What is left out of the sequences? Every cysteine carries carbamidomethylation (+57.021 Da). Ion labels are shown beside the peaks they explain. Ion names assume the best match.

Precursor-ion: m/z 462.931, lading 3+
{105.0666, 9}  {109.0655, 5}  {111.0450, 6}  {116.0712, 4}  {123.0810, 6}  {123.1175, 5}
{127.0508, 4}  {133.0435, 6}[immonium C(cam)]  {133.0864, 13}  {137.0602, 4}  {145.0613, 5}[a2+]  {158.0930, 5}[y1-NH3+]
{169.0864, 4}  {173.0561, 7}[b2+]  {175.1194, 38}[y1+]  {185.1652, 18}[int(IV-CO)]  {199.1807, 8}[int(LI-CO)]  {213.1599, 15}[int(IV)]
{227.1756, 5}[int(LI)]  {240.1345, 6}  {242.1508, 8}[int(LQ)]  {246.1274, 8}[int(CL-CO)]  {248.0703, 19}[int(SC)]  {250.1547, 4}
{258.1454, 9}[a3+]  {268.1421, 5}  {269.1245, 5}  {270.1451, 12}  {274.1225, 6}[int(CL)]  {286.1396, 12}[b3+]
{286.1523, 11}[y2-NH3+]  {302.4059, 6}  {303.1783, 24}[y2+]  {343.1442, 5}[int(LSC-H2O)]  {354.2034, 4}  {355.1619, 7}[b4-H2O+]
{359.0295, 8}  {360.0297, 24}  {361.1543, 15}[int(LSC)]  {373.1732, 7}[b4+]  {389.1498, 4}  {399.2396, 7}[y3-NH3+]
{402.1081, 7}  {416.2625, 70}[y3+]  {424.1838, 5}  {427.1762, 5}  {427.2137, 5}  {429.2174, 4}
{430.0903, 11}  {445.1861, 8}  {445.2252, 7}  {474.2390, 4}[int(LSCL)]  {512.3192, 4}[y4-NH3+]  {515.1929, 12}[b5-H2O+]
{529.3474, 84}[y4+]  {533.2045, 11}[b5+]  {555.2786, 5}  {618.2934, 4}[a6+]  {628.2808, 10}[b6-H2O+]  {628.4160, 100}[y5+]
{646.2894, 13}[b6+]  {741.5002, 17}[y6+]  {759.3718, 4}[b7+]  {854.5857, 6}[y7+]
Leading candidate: DGLSCLIVLLQR [near certain, 99%]
Formula: C60H107N17O18S
Backbone bonds with an ion: 10 of 11
Taxon: Homo sapiens
Residues whose order the peaks leave open: D1-G2

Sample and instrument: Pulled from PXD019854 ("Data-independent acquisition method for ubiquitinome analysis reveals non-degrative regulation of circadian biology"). The sample was sourced from Homo sapiens. Experimental condition: strain: U2OS; material: cells; treatment: MG132 (proteasome inhibitor); dose: 10 µM; time: 4 h; medium: DMEM with 10% fetal bovine serum; extract: diGly (K-ε-GG) antibody enrichment; fraction: pool P2. Peptides were generated by digestion with trypsin. Instrument: Q Exactive; fragmentation: HCD.